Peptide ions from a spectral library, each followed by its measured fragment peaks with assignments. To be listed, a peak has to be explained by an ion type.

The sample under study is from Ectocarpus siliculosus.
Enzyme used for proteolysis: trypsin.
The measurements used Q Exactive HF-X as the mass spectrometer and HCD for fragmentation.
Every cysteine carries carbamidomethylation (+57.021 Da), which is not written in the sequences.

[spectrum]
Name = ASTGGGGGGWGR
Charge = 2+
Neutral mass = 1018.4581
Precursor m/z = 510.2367
74.061 | 414 <immonium T>
87.056 | 30 <int(GG-CO)>
112.087 | 38 <immonium R-NH3>
115.050 | 63 <int(GG)>
131.082 | 442 <a2>
141.066 | 78 <b2-H2O>
159.077 | 588 <b2>
161.092 | 109 <int(ST-CO)>
171.077 | 88 <int(ST-H2O)>
172.072 | 45 <int(GGG)>
175.119 | 194 <y1>
189.087 | 128 <int(ST)>
198.087 | 231 <int(TGG-H2O)>
216.097 | 74 <int(TGG)>
229.094 | 56 <int(GGGG)>
232.141 | 125 <y2>
242.114 | 268 <b3-H2O>
273.120 | 46 <int(TGGG)>
295.146 | 43 <y6(2+)>
299.135 | 94 <b4-H2O>
323.657 | 54 <y7(2+)>
352.166 | 62 <y8(2+)>
380.678 | 65 <y9(2+)>
418.219 | 58 <y3>
422.197 | 482 <y10-H2O(2+)>
431.201 | 97 <y10(2+)>
465.712 | 34 <y11-H2O(2+)>
475.245 | 124 <y4>
532.264 | 189 <y5>
589.284 | 268 <y6>
646.305 | 469 <y7>
703.327 | 650 <y8>
760.348 | 999 <y9>
861.395 | 204 <y10>
Reliability: 0.99

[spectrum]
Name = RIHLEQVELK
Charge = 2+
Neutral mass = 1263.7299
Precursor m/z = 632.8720
101.072 | 95 <immonium Q>
102.056 | 131 <immonium E>
110.072 | 351 <immonium H>
129.103 | 999 <y1-H2O>
130.087 | 420 <y1-NH3>
147.113 | 942 <y1>
201.124 | 107 <int(VE-CO)>
229.120 | 62 <int(VE)>
242.189 | 88 <y2-H2O>
260.197 | 733 <y2>
372.210 | 85 <y3-NH3>
389.223 | 633 <b6(2+)>
438.757 | 350 <b7(2+)>
503.278 | 708 <b8(2+)>
520.340 | 60 <b4>
559.825 | 70 <b9(2+)>
623.867 | 64 <prec-H2O(2+)>
624.364 | 190 <prec-NH3(2+)>
649.384 | 156 <b5>
727.401 | 222 <y6-H2O>
777.436 | 212 <b6>
848.516 | 114 <a7>
876.512 | 168 <b7>
977.549 | 123 <y8-H2O>
1005.549 | 737 <b8>
1090.637 | 93 <y9-H2O>
1118.638 | 188 <b9>
Reliability: 0.99

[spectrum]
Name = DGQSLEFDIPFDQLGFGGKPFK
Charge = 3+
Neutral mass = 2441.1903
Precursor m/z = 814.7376
173.056 | 265 <b2>
283.104 | 99 <b3-H2O>
301.114 | 265 <b3>
330.167 | 155 <int(SLE)>
360.155 | 154 <int(PFD)>
370.135 | 237 <b4-H2O>
374.135 | 196 <int(EFD-H2O)>
388.145 | 195 <b4>
391.239 | 255 <y3>
392.146 | 285 <int(EFD)>
483.220 | 104 <b5-H2O>
488.212 | 203 <int(PFDQ)>
505.229 | 153 <int(LEFD)>
612.259 | 146 <b6-H2O>
633.366 | 172 <y6>
719.379 | 818 <y13(2+)>
775.913 | 119 <y14(2+)>
776.411 | 168 <y14(2+) M+1>
780.439 | 140 <y7>
837.465 | 538 <y8>
906.961 | 153 <y16(2+)>
1005.462 | 86 <b9>
1061.565 | 116 <y10-NH3>
1071.560 | 120 <y19(2+)>
1078.583 | 98 <y10>
1193.615 | 152 <y11>
1437.755 | 999 <y13>
Reliability: 0.99

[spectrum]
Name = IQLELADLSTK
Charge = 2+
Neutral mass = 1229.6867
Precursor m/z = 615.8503
86.097 | 999 <immonium L/I>
101.071 | 55 <immonium Q>
102.056 | 67 <immonium E>
129.103 | 235 <y1-H2O>
130.087 | 34 <y1-NH3>
147.113 | 74 <y1>
157.134 | 27 <int(LA-CO)>
173.129 | 30 <int(LS-CO)>
185.129 | 28 <int(LA)>
201.124 | 61 <int(LS)>
214.155 | 81 <a2>
215.139 | 83 <int(LE-CO)>
225.124 | 188 <b2-NH3>
229.120 | 24 <int(DL)>
242.150 | 582 <b2>
243.135 | 46 <int(LE)>
248.160 | 39 <y2>
300.156 | 39 <int(LAD)>
335.193 | 105 <y3>
355.235 | 64 <b3>
371.195 | 22 <int(QLE)>
448.277 | 105 <y4>
467.252 | 22 <b4-NH3>
550.304 | 116 <y10-H2O(2+)>
563.304 | 75 <y5>
634.342 | 131 <y6>
747.425 | 174 <y7>
858.456 | 26 <y8-H2O>
876.469 | 171 <y8>
989.551 | 408 <y9>
1100.592 | 70 <y10-NH3>
1117.601 | 39 <y10>
Reliability: 0.99

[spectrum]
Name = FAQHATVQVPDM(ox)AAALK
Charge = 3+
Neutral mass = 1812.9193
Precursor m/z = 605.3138
129.103 | 609 <y1-H2O>
130.087 | 269 <y1-NH3>
147.113 | 492 <y1>
369.191 | 128 <b7-H2O(2+)>
384.717 | 131 <y8-CH4SO(2+)>
416.716 | 808 <y8(2+)>
431.161 | 92 <int(PDM(ox)A)>
442.226 | 141 <b8(2+)>
484.235 | 113 <b4>
502.193 | 132 <int(PDM(ox)AA)>
555.268 | 225 <b5>
573.231 | 218 <int(PDM(ox)AAA)>
620.347 | 153 <y6>
638.301 | 197 <b6-H2O>
656.316 | 317 <b6>
671.374 | 123 <y7-CH4SO>
735.374 | 257 <y7>
737.373 | 347 <b7-H2O>
755.384 | 394 <b7>
768.427 | 709 <y8-CH4SO>
832.424 | 999 <y8>
883.443 | 615 <b8>
982.520 | 108 <b9>
Reliability: 0.99